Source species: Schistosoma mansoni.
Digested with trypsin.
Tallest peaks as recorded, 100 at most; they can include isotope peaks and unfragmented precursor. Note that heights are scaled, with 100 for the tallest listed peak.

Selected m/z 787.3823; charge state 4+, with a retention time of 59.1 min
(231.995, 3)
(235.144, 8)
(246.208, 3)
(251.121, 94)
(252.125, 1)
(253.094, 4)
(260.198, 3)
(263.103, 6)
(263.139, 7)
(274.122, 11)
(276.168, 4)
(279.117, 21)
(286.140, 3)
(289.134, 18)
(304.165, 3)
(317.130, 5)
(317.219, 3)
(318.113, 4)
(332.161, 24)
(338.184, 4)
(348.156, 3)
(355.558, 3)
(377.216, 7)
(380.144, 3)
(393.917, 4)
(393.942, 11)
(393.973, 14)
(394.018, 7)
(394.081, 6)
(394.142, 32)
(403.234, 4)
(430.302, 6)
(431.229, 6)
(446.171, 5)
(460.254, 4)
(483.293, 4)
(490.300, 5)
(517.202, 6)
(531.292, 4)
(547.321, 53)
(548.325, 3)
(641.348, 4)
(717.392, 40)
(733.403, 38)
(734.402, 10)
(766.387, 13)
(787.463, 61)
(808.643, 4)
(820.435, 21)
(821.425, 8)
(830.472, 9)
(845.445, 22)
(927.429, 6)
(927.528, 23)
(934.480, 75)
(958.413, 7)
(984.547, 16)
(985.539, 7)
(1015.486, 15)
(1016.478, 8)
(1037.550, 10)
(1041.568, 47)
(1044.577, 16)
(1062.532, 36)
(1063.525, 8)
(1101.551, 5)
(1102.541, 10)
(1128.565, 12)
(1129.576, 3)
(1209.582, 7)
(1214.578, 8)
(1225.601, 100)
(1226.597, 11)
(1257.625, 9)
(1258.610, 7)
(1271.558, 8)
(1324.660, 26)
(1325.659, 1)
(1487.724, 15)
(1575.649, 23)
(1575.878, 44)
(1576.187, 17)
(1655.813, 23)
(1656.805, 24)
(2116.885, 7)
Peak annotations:
| m/z | ion |
|---|---|
| 235.144 | internal YV-CO |
| 251.121 | a2 |
| 252.125 | a2 M+1 |
| 253.094 | internal DH |
| 263.103 | internal FD |
| 263.139 | internal YV |
| 274.122 | internal SW |
| 276.168 | y2 |
| 279.117 | b2 |
| 332.161 | internal PAY |
| 377.216 | y3 |
| 380.144 | internal TYD |
| 394.142 | b3 |
| 431.229 | internal PAYV |
| 460.254 | internal KPAY |
| 483.293 | internal PVTGK |
| 490.300 | y4 |
| 517.202 | internal TYDH |
| 547.321 | y5 |
| 548.325 | y5 M+1 |
| 733.403 | y6 |
| 734.402 | y6 M+1 |
| 820.435 | y7 |
| 934.480 | y8 |
| 1062.532 | y9 |
| 1225.601 | y10 |
| 1226.597 | y10 M+1 |
| 1324.660 | y11 |
| 1325.659 | y11 M+1 |
| 1487.724 | y12 |
| 1655.813 | y14 |
| 1656.805 | y14 M+1 |
Likeliest peptide: MFDVTYDHPVTGKPAYVYQNSWGLTTR, 99%
Modified residues: none | Calculated mass: 3145.4968 Da | Matched intensity: 53% | Source protein: Proline--tRNA ligase (A0A3Q0KMZ1) | Residues: 1074-1100 | Precursor neutral mass: 3145.500 Da | Order not shown by the fragments: M1-F2, V4-K13, P14-A15, T26-R27
Probable second peptide in the scan: ITGENDGGDVAGSFGGPISVNELR, charge 3, m/z 787.72; its peaks: y4 531.292, y6 717.392, y7 830.472, y8 927.528, b10 958.413, y9 984.547, y10 1041.568